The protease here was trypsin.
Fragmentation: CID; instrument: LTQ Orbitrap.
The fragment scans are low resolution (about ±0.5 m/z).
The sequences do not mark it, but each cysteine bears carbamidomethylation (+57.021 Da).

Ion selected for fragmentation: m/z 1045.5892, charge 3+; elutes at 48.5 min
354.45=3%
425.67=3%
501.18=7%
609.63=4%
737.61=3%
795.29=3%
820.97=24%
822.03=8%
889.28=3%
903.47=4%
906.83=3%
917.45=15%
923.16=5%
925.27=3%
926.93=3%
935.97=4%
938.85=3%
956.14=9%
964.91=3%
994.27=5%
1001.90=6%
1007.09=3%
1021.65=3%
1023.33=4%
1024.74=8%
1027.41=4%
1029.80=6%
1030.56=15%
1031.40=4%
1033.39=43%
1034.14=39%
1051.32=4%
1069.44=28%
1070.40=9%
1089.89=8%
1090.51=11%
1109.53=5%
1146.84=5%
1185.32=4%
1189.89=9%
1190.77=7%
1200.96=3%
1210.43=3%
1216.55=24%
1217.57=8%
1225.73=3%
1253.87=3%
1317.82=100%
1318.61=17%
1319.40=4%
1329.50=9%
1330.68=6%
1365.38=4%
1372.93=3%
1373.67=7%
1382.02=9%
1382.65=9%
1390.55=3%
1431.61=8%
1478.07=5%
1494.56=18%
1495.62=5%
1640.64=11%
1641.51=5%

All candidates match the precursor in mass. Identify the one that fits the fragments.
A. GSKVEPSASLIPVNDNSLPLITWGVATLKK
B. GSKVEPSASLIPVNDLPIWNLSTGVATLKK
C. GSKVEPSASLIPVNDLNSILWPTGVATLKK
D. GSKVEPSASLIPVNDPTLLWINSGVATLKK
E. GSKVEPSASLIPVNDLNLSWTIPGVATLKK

Best fit: D

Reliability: very strong
What each peak is: 917.45 [y9] | 1030.56 [y10] | 1216.55 [y11] | 1329.50 [y12] | 1640.64 [y15] | 820.97 [y15^2] | 1033.39 [y19^2] | 1090.51 [y20^2] | 1146.84 [y21^2] | 1189.89 [y22^2] | 1225.73 [y23^2] | 1317.82 [y25^2] | 1382.65 [y26^2] | 1431.61 [y27^2] | 501.18 [b5] | 956.14 [b10] | 1069.44 [b11] | 1494.56 [b15] | 903.47 [b18^2] | 1109.53 [b21^2] | 1031.40 [y10 isotope] | 1070.40 [b11 isotope] | 1217.57 [y11 isotope] | 1330.68 [y12 isotope] | 1641.51 [y15 isotope]